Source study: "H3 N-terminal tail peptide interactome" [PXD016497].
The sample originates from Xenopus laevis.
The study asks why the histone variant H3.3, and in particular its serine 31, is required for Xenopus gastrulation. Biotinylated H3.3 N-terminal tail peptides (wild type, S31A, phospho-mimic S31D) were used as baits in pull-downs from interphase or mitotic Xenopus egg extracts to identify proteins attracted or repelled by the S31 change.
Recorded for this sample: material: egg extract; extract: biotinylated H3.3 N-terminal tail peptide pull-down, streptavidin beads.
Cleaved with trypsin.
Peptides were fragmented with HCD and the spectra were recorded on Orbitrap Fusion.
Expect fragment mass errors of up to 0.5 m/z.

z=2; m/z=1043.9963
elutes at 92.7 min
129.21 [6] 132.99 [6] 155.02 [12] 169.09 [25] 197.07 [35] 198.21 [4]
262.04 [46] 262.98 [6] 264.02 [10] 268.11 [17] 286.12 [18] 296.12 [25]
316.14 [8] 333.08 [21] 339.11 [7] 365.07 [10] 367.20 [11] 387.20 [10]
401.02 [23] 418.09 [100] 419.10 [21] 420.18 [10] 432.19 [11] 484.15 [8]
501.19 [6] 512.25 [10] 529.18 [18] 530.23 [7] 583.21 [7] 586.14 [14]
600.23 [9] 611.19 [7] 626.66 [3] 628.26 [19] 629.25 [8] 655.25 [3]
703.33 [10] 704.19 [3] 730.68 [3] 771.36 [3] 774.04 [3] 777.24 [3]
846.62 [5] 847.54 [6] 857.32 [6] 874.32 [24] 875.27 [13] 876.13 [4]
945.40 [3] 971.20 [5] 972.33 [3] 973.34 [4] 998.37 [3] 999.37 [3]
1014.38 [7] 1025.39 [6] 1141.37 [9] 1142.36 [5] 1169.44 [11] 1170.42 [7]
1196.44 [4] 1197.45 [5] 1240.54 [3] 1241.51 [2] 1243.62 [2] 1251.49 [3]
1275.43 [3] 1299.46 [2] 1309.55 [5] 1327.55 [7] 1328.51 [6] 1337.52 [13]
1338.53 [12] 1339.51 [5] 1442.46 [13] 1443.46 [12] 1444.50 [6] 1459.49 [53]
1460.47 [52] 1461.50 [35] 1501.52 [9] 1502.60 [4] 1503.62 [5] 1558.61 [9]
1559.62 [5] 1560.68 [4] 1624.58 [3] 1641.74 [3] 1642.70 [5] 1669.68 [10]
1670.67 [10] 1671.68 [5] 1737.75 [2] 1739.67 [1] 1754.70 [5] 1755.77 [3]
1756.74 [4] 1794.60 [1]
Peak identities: y1 at 132.99, b2 at 262.04, y2 at 264.02, b3-NH3 at 316.14, b3 at 333.08, y4-NH3 at 401.02, y4 at 418.09, y4 isotope at 419.10, a5 at 501.19, b5-NH3 at 512.25, b5 at 529.18, b5 isotope at 530.23, y6 at 586.14, a6 at 600.23, b6-NH3 at 611.19, b6 at 628.26, b6 isotope at 629.25, y12 at 1275.43, y14-NH3 at 1442.46, y14-NH3 isotope at 1443.46, y14 at 1459.49, y14 isotope at 1460.47, b14 at 1501.52, b14 isotope at 1502.60, y15 at 1558.61, y15 isotope at 1559.62, a16 at 1641.74, b16 at 1669.68, b16 isotope at 1670.67, y17-NH3 at 1737.75, y17 at 1754.70, y17 isotope at 1755.77
What it could be:
1. FNAPVVPSSFHFGNPAPGMN, very likely, 90%
Elemental formula: C96H135N25O26S | Monoisotopic mass: 2085.9731 Da | Bond coverage: 9 of 19 | Source protein: Importin 7 S homeolog isoform X1 (ipo7.S, A0A8J0V8W0) | Location: 1019-1038